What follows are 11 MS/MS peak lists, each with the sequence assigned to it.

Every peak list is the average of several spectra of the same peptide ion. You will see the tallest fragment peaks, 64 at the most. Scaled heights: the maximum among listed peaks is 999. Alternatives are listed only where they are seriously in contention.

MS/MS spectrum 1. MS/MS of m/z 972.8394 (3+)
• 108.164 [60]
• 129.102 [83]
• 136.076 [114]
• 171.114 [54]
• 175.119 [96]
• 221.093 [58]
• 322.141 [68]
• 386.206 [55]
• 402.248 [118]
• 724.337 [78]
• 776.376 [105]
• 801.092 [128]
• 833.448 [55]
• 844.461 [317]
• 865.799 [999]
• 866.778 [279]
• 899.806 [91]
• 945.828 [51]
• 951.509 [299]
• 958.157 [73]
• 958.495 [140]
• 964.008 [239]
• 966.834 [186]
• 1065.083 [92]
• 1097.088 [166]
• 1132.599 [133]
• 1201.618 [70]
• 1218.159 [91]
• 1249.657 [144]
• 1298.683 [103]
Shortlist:
1) YGTPPHAGLAFGLDRLTM[Oxidation]LLTGTDNIR (confidence 90%)
Formula: C129H206N36O39S | Cleavages seen: 8 of 26 | Source protein: Aspartate--tRNA ligase (aspS, P21889) | Taxon: Escherichia coli | Residues the ladder does not order: Y1-G2, P5-H6, G8-L20, T21-D24, N25-I26
Peak assignments: 136.076: imm(Y); 175.119: y1; 221.093: b2; 322.141: b3; 402.248: y3; 724.337: b7; 776.376: y7; 865.799: y24 3+; 951.509: parent-CH4SO 3+; 966.834: parent-H2O 3+; 1065.083: y20-CH4SO 2+; 1097.088: y20 2+; 1132.599: y21 2+; 1249.657: y23 2+

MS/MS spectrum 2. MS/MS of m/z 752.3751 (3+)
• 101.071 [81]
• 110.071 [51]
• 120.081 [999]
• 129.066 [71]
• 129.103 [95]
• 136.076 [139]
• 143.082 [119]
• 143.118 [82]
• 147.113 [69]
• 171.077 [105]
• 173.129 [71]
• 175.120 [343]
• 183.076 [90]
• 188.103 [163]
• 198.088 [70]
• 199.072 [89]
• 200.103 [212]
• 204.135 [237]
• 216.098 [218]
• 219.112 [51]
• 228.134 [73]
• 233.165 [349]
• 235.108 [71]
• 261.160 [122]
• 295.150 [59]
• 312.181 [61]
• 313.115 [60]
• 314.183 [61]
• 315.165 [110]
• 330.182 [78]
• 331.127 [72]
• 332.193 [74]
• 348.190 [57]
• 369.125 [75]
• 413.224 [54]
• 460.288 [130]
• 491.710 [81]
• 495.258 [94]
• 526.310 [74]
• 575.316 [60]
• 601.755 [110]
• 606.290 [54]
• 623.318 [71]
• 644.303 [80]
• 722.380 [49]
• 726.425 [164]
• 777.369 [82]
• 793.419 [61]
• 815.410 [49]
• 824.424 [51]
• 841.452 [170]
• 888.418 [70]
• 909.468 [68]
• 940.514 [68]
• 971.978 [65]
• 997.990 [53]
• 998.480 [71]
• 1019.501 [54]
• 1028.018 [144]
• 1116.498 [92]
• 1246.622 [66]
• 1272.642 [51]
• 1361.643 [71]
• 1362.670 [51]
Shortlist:
1) FLSAPEAVEYGLVDSILTHR + a potassium ion in place of a proton (+37.956 Da) (site open) (confidence 99%)
Source protein: ATP-dependent Clp protease proteolytic subunit (clpP, P0A6G7) | Taxon: Escherichia coli
Peak assignments: 110.071: imm(H); 120.081: imm(F); 136.076: imm(Y); 175.120: y1; 233.165: a2; 261.160: b2; 295.150: y2-NH3; 312.181: y2; 330.182: b3-H2O; 348.190: b3; 413.224: y3; 526.310: y4; 726.425: y6; 824.424: y7-NH3; 841.452: y7; 940.514: y8; 997.990: y18 2+; 998.480: y18 2+ 13C

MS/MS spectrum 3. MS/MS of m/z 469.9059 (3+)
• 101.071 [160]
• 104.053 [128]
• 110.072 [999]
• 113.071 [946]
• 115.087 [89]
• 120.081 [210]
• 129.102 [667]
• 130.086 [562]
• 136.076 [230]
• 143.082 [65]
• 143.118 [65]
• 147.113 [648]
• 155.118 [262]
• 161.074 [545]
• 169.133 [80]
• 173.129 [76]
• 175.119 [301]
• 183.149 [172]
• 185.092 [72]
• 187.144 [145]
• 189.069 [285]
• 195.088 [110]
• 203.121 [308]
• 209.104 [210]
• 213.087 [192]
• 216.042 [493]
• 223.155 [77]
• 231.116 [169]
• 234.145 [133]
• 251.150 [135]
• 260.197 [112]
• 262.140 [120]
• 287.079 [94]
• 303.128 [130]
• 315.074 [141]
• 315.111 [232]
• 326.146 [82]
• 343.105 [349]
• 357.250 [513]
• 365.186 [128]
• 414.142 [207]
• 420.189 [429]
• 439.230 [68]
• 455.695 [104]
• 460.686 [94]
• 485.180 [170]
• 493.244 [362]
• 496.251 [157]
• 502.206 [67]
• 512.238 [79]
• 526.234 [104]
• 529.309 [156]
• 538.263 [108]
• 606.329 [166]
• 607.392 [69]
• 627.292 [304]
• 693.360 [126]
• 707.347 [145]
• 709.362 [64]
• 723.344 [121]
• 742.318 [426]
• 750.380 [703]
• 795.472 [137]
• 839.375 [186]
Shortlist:
1) VY[Phospho]AAQSTHLPLK (confidence 99%)
Formula: C61H99N16O20P | Cleavages seen: 8 of 11 | Source protein: Protein translocase subunit SecY (secY, P0AGA2) | Taxon: Escherichia coli | Residues the ladder does not order: V1-Y2, S6-T7, H8-L9
Peak assignments: 101.071: imm(Q); 110.072: imm(H); 129.102: y1-H2O; 130.086: y1-NH3; 136.076: imm(Y); 147.113: y1; 216.042: imm(Y(ph)); 260.197: y2; 315.111: a2; 326.146: int. STH; 343.105: b2; 357.250: y3; 414.142: b3; 439.230: int. STHL; 460.686: b8-H2O 2+; 485.180: b4; 526.234: b9 2+; 607.392: y5; 795.472: y7

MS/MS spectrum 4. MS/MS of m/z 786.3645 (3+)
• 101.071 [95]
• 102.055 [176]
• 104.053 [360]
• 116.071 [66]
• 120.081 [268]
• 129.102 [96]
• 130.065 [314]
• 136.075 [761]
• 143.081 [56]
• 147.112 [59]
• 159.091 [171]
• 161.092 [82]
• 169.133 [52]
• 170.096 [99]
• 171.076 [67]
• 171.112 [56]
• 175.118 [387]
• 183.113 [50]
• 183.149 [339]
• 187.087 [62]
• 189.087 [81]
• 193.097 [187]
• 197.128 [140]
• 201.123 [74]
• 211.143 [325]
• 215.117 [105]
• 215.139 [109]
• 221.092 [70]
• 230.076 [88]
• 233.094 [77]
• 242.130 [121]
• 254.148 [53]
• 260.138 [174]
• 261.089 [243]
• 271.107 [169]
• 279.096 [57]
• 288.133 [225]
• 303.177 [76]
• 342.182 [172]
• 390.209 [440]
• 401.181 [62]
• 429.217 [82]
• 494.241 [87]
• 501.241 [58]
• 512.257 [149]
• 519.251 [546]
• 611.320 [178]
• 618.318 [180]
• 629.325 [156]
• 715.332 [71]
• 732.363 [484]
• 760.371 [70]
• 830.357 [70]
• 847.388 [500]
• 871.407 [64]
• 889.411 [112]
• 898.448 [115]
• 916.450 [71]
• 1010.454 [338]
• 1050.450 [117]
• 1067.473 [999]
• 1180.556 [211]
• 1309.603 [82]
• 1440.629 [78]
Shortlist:
1) WTPIMSTVMEIGYDN[Deamidated]VESQR (confidence 90%)
Formula: C102H157N25O35S2 | Cleavages seen: 7 of 19 | Source protein: Maltoporin (lamB, P02943) | Taxon: Escherichia coli | Residues the ladder does not order: W1-T2, P3-V8, M9-N15
Peak assignments: 101.071: imm(Q); 102.055: imm(E); 104.053: imm(M); 136.075: imm(Y); 159.091: imm(W); 175.118: y1; 288.133: b2; 303.177: y2; 342.182: int. PIM; 390.209: y3; 429.217: int. PIMS; 501.241: y4-H2O; 519.251: y4; 618.318: y5; 629.325: int. PIMSTV; 715.332: y6-H2O; 830.357: y7-H2O; 898.448: b8-H2O; 916.450: b8; 1050.450: y9-H2O

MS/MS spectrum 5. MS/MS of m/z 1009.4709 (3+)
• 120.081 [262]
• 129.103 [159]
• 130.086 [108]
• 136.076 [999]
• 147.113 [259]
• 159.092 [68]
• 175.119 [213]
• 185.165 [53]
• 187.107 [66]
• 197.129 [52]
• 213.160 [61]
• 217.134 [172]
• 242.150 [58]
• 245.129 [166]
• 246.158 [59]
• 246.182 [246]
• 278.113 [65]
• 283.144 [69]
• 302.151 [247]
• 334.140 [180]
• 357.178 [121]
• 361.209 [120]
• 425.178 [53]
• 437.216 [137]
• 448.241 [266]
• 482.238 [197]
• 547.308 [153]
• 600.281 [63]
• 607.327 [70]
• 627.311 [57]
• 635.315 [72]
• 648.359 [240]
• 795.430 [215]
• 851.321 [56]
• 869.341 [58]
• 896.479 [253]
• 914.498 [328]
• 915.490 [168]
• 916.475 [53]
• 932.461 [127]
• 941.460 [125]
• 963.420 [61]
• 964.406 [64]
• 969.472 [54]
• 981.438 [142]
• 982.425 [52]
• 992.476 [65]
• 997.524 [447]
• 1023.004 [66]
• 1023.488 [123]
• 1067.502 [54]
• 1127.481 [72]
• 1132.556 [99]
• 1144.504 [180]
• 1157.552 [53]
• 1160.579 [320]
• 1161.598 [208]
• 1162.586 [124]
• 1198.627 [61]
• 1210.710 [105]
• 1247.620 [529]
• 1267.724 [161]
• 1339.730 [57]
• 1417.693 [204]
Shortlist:
1) YFDEAN[Deamidated]GALYPFGYGLSYTTFTVSDVK (confidence 99%)
Formula: C143H196N28O45 | Cleavages seen: 14 of 26 | Source protein: Periplasmic beta-glucosidase (bglX, P33363) | Taxon: Escherichia coli | Residues the ladder does not order: Y1-A8, P11-L16
Peak assignments: 120.081: imm(F); 129.103: y1-H2O; 130.086: y1-NH3; 136.076: imm(Y); 147.113: y1; 187.107: int. VS; 217.134: int. PF-CO; 242.150: int. GAL; 245.129: int. PF; 246.182: y2; 278.113: int. GYG; 283.144: a2; 302.151: int. PFG; 357.178: int. N[Deamidated]GAL; 361.209: y3; 425.178: int. FGYG; 448.241: y4; 547.308: y5; 635.315: int. PFGYGL; 648.359: y6; 795.430: y7; 851.321: b8-H2O; 869.341: b8; 896.479: y8; 932.461: y17-H2O 2+; 941.460: y17 2+; 964.406: b9-H2O; 982.425: b9; 997.524: y9; 1023.004: y18 2+; 1127.481: b10-H2O; 1160.579: y10; 1161.598: y10 13C; 1162.586: y10 13C2; 1247.620: y11

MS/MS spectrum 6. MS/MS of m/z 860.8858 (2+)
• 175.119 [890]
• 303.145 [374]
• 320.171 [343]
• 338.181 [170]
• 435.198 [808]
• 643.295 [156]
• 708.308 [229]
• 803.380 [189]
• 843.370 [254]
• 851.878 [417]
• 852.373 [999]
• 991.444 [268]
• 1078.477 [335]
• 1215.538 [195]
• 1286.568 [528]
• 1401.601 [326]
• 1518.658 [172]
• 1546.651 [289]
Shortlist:
1) YRDAHSGMSGPNAAMR (confidence 99%)
Formula: C69H109N25O23S2 | Cleavages seen: 8 of 15 | Source protein: L-lactate dehydrogenase (lldD, P33232) | Taxon: Escherichia coli | Residues the ladder does not order: Y1-R2, G7-M8, S9-A14
Peak assignments: 175.119: y1; 303.145: b2-NH3; 320.171: b2; 435.198: b3; 643.295: b5; 708.308: b14 2+; 803.380: y8; 851.878: parent-H2O 2+; 852.373: parent-NH3 2+; 991.444: y10; 1078.477: y11; 1215.538: y12; 1286.568: y13; 1401.601: y14; 1518.658: a15; 1546.651: b15

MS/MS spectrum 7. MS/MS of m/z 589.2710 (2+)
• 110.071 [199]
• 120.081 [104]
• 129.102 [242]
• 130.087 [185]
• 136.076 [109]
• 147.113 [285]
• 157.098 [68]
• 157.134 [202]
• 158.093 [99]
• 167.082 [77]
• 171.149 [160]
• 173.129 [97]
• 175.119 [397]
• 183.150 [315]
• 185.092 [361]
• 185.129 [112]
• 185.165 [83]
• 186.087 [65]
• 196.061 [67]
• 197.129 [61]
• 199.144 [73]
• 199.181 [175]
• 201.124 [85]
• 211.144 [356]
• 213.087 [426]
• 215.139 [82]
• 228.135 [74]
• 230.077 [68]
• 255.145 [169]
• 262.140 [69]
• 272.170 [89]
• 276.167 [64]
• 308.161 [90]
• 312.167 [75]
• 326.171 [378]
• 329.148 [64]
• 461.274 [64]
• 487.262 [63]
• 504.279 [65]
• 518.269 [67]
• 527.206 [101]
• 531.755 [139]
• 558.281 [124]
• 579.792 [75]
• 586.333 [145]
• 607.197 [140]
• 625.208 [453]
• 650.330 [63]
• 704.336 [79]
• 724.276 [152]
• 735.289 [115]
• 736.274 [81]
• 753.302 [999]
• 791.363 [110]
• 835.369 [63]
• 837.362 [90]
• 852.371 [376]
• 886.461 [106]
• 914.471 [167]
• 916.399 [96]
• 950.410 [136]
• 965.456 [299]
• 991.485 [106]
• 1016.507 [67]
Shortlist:
1) DPLVPEENDK plus a sodium ion in place of a proton (+21.982 Da), site not determined (confidence 99%)
Source protein: DNA-directed RNA polymerase subunit omega (rpoZ, P0A800) | Taxon: Escherichia coli
Peak assignments: 129.102: y1-H2O; 130.087: y1-NH3; 147.113: y1; 183.150: int. PL-CO; 185.092: a2; 197.129: int. VP; 211.144: int. PL; 213.087: b2; 230.077: int. ND; 262.140: y2; 308.161: b3-H2O; 326.171: b3; 504.279: b5-H2O; 527.206: y4; 531.755: y9 2+; 607.197: int. PEE[Cation:Na]ND; 735.289: y6-H2O; 736.274: y6-NH3; 753.302: y6; 852.371: y7; 916.399: b8; 965.456: y8

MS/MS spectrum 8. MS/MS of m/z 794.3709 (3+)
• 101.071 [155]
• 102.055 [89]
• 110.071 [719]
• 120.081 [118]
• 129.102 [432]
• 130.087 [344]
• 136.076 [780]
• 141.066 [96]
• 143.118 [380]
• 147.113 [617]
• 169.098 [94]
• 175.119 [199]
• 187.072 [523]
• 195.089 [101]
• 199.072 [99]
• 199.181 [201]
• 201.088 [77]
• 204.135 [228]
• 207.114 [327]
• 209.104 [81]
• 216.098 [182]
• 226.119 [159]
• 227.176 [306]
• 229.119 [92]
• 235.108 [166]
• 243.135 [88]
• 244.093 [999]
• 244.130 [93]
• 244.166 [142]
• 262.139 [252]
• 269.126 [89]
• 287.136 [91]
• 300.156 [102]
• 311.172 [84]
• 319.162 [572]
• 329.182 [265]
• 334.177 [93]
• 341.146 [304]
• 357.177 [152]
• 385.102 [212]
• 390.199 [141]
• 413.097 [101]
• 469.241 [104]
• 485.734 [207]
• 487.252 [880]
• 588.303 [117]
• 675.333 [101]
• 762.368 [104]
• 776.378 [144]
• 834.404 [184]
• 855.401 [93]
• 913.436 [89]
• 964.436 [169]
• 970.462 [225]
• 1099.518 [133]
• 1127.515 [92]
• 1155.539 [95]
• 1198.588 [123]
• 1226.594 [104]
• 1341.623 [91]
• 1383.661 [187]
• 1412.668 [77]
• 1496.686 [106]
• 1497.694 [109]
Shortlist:
1) DAGIEASQIGYVNAHGTSTPAGDK and a sodium ion in place of a proton (+21.982 Da), position not fixed by the fragments (confidence 98%)
Source protein: 3-oxoacyl-[acyl-carrier-protein] synthase 2 (fabF, P0AAI5) | Taxon: Escherichia coli
Peak assignments: 101.071: imm(Q); 110.071: imm(H); 129.102: y1-H2O; 130.087: y1-NH3; 136.076: imm(Y); 147.113: y1; 169.098: int. PA; 187.072: b2; 195.089: int. HG; 209.104: int. AH; 216.098: a3; 226.119: int. PAG; 244.093: b3; 244.130: y5 2+; 262.139: y2; 269.126: int. ASQ-H2O; 287.136: int. ASQ; 319.162: y3; 329.182: a4; 334.177: int. IGY; 341.146: int. PAGD; 357.177: b4; 390.199: y4; 469.241: y5-H2O; 485.734: y10 2+; 487.252: y5; 588.303: y6; 675.333: y7; 776.378: y8; 964.436: b10; 970.462: y10; 1155.539: y12

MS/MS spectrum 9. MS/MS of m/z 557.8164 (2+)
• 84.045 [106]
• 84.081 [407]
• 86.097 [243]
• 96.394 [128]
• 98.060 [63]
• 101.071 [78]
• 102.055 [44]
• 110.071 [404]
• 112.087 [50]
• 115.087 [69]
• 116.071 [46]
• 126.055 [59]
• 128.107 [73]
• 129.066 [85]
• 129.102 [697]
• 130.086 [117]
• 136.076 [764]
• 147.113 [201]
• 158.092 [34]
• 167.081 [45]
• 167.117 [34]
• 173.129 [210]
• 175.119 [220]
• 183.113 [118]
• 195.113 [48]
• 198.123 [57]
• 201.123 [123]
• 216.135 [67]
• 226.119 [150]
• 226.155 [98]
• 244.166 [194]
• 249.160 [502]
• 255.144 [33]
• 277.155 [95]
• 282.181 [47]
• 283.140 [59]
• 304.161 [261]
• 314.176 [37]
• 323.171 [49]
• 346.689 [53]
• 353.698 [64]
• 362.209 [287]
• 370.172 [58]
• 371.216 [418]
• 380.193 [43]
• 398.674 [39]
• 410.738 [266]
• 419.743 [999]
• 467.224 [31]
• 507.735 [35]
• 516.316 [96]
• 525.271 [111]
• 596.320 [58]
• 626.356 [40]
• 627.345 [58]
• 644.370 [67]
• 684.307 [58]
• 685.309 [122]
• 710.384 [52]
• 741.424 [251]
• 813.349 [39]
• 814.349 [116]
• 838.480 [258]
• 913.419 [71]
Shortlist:
1) YLPPQGSKPK (confidence 99%)
Formula: C52H83N13O14 | Cleavages seen: 6 of 9 | Source protein: Uncharacterized lipoprotein YgeR (ygeR, Q46798) | Taxon: Escherichia coli | Residues the ladder does not order: Y1-L2, G6-K8
Peak assignments: 84.045: imm(Q-NH3); 84.081: imm(K-NH3); 86.097: imm(L/I); 101.071: imm(Q); 129.102: y1-H2O; 130.086: y1-NH3; 136.076: imm(Y); 147.113: y1; 167.117: int. PP-CO; 195.113: int. PP; 198.123: int. PQ-CO; 216.135: int. SK; 226.119: int. PQ; 226.155: y2-H2O; 244.166: y2; 249.160: a2; 277.155: b2; 283.140: int. PQG; 314.176: y6-NH3 2+; 323.171: int. PPQ; 362.209: y7-H2O 2+; 370.172: int. PQGS; 371.216: y7 2+; 380.193: int. PPQG; 410.738: y8-H2O 2+; 419.743: y8 2+; 467.224: int. PPQGS; 516.316: y5; 626.356: y6-H2O; 627.345: y6-NH3; 644.370: y6; 741.424: y7; 838.480: y8

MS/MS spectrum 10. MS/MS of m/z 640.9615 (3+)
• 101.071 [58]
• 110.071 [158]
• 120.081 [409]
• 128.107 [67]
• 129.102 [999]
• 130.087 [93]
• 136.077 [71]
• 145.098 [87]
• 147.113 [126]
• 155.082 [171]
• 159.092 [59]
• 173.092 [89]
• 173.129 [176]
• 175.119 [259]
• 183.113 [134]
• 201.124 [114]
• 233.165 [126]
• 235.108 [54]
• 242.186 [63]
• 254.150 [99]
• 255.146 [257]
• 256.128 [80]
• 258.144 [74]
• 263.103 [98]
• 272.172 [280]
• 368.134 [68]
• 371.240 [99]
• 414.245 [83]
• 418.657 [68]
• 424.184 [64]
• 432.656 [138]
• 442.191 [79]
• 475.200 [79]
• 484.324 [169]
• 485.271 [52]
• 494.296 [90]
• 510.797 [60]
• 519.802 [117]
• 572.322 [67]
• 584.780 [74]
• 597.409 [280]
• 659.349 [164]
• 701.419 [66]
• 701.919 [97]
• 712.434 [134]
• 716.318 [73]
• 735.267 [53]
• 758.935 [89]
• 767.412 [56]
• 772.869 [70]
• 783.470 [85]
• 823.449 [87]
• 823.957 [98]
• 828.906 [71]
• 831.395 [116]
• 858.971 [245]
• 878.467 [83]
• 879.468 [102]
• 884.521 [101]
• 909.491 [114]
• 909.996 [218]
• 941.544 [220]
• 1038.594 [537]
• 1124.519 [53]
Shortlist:
1) ADGINPEELLGDSSAAAPR + a potassium ion in place of a proton (+37.956 Da) (site open) (confidence 90%)
Peak assignments: 175.119: y1; 255.146: y2-NH3; 272.172: y2; 414.245: y4; 572.322: y6; 659.349: y7; 735.267: b7; 831.395: y9

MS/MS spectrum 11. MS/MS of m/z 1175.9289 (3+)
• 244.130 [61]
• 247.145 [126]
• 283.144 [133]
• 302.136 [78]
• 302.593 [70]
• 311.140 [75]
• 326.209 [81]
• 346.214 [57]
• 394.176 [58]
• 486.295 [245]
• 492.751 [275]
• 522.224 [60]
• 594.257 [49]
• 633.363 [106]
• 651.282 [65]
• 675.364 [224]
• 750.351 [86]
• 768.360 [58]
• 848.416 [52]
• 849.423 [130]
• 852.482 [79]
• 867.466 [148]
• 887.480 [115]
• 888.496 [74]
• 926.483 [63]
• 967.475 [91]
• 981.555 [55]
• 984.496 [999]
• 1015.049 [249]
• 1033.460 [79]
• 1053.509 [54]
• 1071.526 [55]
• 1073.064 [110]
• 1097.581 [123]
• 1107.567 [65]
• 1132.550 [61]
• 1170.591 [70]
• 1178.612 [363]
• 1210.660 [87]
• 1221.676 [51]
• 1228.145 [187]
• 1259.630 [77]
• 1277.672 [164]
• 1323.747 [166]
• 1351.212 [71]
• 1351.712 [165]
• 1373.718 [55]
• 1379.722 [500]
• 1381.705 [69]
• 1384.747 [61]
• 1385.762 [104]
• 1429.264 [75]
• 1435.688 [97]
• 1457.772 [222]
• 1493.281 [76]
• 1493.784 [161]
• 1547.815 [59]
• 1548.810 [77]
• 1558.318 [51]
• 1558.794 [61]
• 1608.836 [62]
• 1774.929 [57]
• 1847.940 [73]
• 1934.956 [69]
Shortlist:
1) YFTEAGVGFVVPDDSRLSFDILIPPDQIMGAR (confidence 90%)
Formula: C161H245N39O48S | Cleavages seen: 15 of 31 | Source protein: Ribonuclease R (rnr, P21499) | Taxon: Escherichia coli | Residues the ladder does not order: Y1-F2, T3-E4, P12-D14, S15-D20, P24-D26, Q27-R32
Peak assignments: 247.145: int. FV; 283.144: a2; 302.136: int. TEA; 311.140: b2; 346.214: int. FVV; 394.176: b3-H2O; 492.751: y9 2+; 594.257: b5-H2O; 651.282: b6-H2O; 675.364: y6; 750.351: b7-H2O; 768.360: b7; 967.475: y9-NH3; 984.496: y9; 1015.049: y18 2+; 1053.509: b10-H2O; 1071.526: b10; 1097.581: y10; 1170.591: b11; 1178.612: y21 2+; 1210.660: y11; 1228.145: y22 2+; 1277.672: y23 2+; 1323.747: y12; 1351.212: y24 2+; 1351.712: y24 2+ 13C; 1379.722: y25 2+; 1429.264: y26 2+; 1457.772: y27 2+; 1493.281: y28 2+; 1493.784: y28 2+ 13C; 1548.810: y29-H2O 2+

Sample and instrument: Organism(s): Escherichia coli. Fragmentation | HCD.